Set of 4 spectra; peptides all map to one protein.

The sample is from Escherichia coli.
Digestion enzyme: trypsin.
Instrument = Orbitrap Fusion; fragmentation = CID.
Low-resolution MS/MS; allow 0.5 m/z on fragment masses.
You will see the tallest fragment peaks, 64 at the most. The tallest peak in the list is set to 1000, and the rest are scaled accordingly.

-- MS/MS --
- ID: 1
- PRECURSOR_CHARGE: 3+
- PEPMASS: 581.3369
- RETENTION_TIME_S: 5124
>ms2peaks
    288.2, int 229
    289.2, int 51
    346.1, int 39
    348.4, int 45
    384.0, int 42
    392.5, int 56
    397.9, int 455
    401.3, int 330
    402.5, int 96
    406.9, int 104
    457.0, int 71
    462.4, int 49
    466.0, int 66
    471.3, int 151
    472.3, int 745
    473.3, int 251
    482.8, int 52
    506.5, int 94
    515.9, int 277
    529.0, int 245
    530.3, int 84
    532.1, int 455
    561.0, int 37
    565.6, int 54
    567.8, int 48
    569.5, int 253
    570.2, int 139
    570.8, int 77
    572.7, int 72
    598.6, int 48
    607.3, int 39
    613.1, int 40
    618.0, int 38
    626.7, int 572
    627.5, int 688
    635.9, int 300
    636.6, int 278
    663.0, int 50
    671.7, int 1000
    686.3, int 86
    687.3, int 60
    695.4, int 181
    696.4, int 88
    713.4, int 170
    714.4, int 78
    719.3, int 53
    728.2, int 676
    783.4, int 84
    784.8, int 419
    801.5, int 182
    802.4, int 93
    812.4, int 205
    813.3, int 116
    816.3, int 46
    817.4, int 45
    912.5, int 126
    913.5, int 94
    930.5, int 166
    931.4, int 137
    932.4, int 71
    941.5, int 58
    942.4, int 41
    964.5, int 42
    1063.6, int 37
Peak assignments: 288.2 (y2) | 401.3 (y3) | 402.5 (y3 isotope) | 406.9 (b6++) | 466.0 (y8++) | 471.3 (b7++) | 472.3 (y4) | 473.3 (y4 isotope) | 506.5 (y9-H2O++) | 529.0 (b8++) | 607.3 (y11++) | 626.7 (b10-H2O++) | 635.9 (b10++) | 671.7 (b11++ or y12++) | 686.3 (y6) | 695.4 (b5-H2O) | 696.4 (b5-H2O isotope) | 713.4 (b5) | 714.4 (b5 isotope) | 728.2 (b12++) | 783.4 (y7-H2O) | 784.8 (b13++) | 801.5 (y7) | 802.4 (y7 isotope) | 812.4 (b6) | 813.3 (b6 isotope) | 912.5 (y8-H2O) | 913.5 (y8-H2O isotope) | 930.5 (y8) | 941.5 (b7) | 942.4 (b7 isotope)
Top candidate: (+229.16)-VAEPSVEDTIAILR, near certain, 99%

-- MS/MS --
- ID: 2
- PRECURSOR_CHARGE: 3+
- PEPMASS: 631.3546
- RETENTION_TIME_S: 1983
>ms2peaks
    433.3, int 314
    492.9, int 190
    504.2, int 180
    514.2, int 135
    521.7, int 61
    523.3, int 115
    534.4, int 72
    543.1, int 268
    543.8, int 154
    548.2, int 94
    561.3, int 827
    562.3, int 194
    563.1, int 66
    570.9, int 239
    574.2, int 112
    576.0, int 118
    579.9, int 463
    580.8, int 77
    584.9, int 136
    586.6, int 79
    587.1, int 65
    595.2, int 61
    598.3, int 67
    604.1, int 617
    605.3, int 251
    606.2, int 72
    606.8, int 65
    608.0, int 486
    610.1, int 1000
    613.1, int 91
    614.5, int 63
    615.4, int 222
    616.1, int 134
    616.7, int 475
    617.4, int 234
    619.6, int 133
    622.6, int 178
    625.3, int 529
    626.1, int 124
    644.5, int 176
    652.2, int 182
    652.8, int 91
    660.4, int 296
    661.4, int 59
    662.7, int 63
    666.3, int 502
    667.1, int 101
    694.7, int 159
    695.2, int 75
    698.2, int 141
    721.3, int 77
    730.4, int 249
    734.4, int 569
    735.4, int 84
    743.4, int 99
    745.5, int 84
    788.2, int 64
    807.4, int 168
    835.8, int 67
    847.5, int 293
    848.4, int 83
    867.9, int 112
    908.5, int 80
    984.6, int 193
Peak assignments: 433.3 (y2) | 492.9 (b6++) | 504.2 (y3) | 523.3 (y8++) | 534.4 (b7-H2O++) | 561.3 (y4) | 562.3 (y4 isotope) | 579.9 (y9++) | 608.0 (b8-H2O++) | 616.7 (b8++) | 625.3 (precursor-H2O+++) | 644.5 (y10++) | 660.4 (y5) | 661.4 (y5 isotope) | 666.3 (b9++) | 694.7 (b10++) | 721.3 (b11-H2O++) | 730.4 (b11++) | 734.4 (b4) | 735.4 (b4 isotope) | 807.4 (y6) | 847.5 (b5) | 848.4 (b5 isotope) | 908.5 (y7) | 984.6 (b6)
Top candidate: (+229.16)-FIDELHTM(+15.99)VGAGK(+229.16), near certain, 99%

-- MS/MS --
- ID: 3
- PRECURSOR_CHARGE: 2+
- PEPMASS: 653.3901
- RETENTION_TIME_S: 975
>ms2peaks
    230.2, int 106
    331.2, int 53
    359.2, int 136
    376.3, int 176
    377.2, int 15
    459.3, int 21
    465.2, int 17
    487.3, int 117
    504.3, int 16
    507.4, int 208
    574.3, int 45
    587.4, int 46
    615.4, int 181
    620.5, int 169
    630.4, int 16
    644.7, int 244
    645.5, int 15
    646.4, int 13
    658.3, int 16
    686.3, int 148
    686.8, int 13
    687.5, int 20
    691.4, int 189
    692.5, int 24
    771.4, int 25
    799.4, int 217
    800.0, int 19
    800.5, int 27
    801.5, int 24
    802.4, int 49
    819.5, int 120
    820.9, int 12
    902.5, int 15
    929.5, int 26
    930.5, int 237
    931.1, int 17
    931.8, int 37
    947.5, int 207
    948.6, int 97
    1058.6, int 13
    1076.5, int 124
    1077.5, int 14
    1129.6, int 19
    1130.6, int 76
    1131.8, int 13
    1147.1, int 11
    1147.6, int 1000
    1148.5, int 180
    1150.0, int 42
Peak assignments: 331.2 (a1) | 359.2 (b1) | 376.3 (y1) | 377.2 (y1 isotope) | 459.3 (a2) | 487.3 (b2) | 507.4 (y2) | 587.4 (a3) | 615.4 (b3) | 620.5 (y3) | 644.7 (precursor-H2O++) | 686.3 (b4) | 691.4 (y4) | 692.5 (y4 isotope) | 771.4 (a5) | 799.4 (b5) | 802.4 (y5-NH3) | 819.5 (y5) | 929.5 (y6-H2O) | 930.5 (b6) | 947.5 (y6) | 948.6 (y6 isotope)
Top candidate: (+229.16)-EQQALMK(+229.16), near certain, 99%

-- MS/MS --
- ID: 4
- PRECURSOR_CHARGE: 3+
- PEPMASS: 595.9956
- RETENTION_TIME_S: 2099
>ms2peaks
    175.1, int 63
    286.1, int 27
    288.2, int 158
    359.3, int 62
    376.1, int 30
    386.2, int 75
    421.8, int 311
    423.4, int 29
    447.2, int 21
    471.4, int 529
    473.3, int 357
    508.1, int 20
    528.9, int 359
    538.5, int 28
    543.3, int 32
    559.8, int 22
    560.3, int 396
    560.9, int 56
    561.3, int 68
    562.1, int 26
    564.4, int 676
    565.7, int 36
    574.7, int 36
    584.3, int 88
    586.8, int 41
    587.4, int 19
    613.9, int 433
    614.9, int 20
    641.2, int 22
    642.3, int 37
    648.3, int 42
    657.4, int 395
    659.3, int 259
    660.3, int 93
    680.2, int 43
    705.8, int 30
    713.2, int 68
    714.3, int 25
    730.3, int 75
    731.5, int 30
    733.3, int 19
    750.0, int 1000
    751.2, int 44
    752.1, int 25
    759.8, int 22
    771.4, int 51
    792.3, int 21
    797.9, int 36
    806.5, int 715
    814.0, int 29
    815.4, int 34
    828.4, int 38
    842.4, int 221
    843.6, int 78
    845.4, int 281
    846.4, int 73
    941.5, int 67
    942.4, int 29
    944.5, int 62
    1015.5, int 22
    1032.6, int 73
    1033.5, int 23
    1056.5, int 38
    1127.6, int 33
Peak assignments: 175.1 (y1) | 288.2 (y2) | 359.3 (y3) | 421.8 (b6++) | 423.4 (y8++) | 471.4 (b7++) | 473.3 (y4) | 528.9 (b8++) | 543.3 (y5-NH3) | 560.3 (y5) | 564.4 (b9++) | 613.9 (b10++) | 657.4 (b11++) | 659.3 (y6) | 660.3 (y6 isotope) | 730.3 (y7) | 731.5 (y7 isotope) | 750.0 (b13++) | 771.4 (b5) | 806.5 (b14++) | 828.4 (y8-NH3) | 842.4 (b6) | 845.4 (y8) | 846.4 (y8 isotope) | 941.5 (b7) | 942.4 (b7 isotope) | 944.5 (y9) | 1015.5 (y10) | 1056.5 (b8) | 1127.6 (b9)
Top candidate: (+229.16)-IGQNEAVDAVSNAIR, near certain, 99%

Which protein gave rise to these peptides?
Chaperone protein ClpB (clpB, P63285).

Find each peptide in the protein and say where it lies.
FIDELHTMVGAGK (276-288), VAEPSVEDTIAILR (338-351), EQQALMK (425-431), IGQNEAVDAVSNAIR (571-585).

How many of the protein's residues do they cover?
Out of 857 residues, 49; that is 6%.